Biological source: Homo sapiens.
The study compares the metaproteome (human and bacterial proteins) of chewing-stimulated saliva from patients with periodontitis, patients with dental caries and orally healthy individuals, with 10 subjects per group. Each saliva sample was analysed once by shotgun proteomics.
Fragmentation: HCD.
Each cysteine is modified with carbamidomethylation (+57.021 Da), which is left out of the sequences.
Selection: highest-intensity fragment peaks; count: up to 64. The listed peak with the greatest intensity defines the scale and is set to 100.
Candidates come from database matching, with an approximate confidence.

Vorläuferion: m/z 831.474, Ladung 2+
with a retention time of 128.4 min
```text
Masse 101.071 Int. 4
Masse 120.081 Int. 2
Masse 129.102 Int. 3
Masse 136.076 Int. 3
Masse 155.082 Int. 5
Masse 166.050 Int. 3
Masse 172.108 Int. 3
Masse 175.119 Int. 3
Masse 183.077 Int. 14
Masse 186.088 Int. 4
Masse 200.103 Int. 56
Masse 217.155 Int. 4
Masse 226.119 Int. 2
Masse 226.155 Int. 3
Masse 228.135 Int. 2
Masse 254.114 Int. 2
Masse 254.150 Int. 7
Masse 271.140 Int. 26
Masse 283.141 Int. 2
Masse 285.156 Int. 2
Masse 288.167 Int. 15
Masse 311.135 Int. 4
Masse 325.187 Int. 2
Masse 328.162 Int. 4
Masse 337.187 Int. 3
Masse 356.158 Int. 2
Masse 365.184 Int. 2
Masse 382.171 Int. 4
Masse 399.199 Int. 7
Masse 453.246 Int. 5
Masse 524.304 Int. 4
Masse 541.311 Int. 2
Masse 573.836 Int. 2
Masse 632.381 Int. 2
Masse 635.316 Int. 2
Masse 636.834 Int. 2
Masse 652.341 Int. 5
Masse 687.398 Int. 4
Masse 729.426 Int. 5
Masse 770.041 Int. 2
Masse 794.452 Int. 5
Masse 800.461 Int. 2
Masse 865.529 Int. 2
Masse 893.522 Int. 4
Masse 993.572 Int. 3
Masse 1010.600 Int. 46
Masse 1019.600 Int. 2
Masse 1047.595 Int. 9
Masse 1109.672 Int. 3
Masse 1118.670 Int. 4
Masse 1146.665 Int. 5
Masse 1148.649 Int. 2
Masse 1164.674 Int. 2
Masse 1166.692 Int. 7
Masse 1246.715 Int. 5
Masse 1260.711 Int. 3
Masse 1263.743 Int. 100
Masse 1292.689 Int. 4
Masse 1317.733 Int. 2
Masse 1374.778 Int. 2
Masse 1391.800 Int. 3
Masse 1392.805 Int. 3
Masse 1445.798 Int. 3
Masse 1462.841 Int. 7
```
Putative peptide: AQAQPGVPLRELGQVV - 0.99
PTMs: none
Formula: C73H124N22O22
Monoisotopic mass: 1660.9261 Da
Cleavages seen: 10 of 15
From protein: Mucin-5B (MUC5B, Q9HC84)
Taxon: Homo sapiens
Neutral mass: 1660.933 Da
What each peak is:
```text
Masse 101.071 Int. 4 (imm Q)
Masse 120.081 Int. 2 (unassigned)
Masse 129.102 Int. 3 (unassigned)
Masse 136.076 Int. 3 (unassigned)
Masse 155.082 Int. 5 (PG internal)
Masse 166.050 Int. 3 (unassigned)
Masse 172.108 Int. 3 (a2)
Masse 175.119 Int. 3 (unassigned)
Masse 183.077 Int. 14 (b2-NH3)
Masse 186.088 Int. 4 (GQ internal)
Masse 200.103 Int. 56 (b2)
Masse 217.155 Int. 4 (y2)
Masse 226.119 Int. 2 (QP internal)
Masse 226.155 Int. 3 (unassigned)
Masse 228.135 Int. 2 (QV internal)
Masse 254.114 Int. 2 (b3-NH3)
Masse 254.150 Int. 7 (PGV internal)
Masse 271.140 Int. 26 (b3)
Masse 283.141 Int. 2 (QPG internal)
Masse 285.156 Int. 2 (GQV internal)
Masse 288.167 Int. 15 (unassigned)
Masse 311.135 Int. 4 (unassigned)
Masse 325.187 Int. 2 (unassigned)
Masse 328.162 Int. 4 (QAQ internal)
Masse 337.187 Int. 3 (unassigned)
Masse 356.158 Int. 2 (unassigned)
Masse 365.184 Int. 2 (unassigned)
Masse 382.171 Int. 4 (b4-NH3)
Masse 399.199 Int. 7 (b4)
Masse 453.246 Int. 5 (unassigned)
Masse 524.304 Int. 4 (unassigned)
Masse 541.311 Int. 2 (unassigned)
Masse 573.836 Int. 2 (unassigned)
Masse 632.381 Int. 2 (y12++)
Masse 635.316 Int. 2 (b7-NH3)
Masse 636.834 Int. 2 (unassigned)
Masse 652.341 Int. 5 (b7)
Masse 687.398 Int. 4 (y13-H2O++)
Masse 729.426 Int. 5 (unassigned)
Masse 770.041 Int. 2 (unassigned)
Masse 794.452 Int. 5 (unassigned)
Masse 800.461 Int. 2 (y7)
Masse 865.529 Int. 2 (unassigned)
Masse 893.522 Int. 4 (unassigned)
Masse 993.572 Int. 3 (y9-NH3)
Masse 1010.600 Int. 46 (y9)
Masse 1019.600 Int. 2 (unassigned)
Masse 1047.595 Int. 9 (unassigned)
Masse 1109.672 Int. 3 (y10)
Masse 1118.670 Int. 4 (unassigned)
Masse 1146.665 Int. 5 (unassigned)
Masse 1148.649 Int. 2 (unassigned)
Masse 1164.674 Int. 2 (unassigned)
Masse 1166.692 Int. 7 (y11)
Masse 1246.715 Int. 5 (y12-NH3)
Masse 1260.711 Int. 3 (b12)
Masse 1263.743 Int. 100 (y12)
Masse 1292.689 Int. 4 (unassigned)
Masse 1317.733 Int. 2 (b13)
Masse 1374.778 Int. 2 (y13-NH3)
Masse 1391.800 Int. 3 (y13)
Masse 1392.805 Int. 3 (y13 iso1)
Masse 1445.798 Int. 3 (b14)
Masse 1462.841 Int. 7 (y14)
```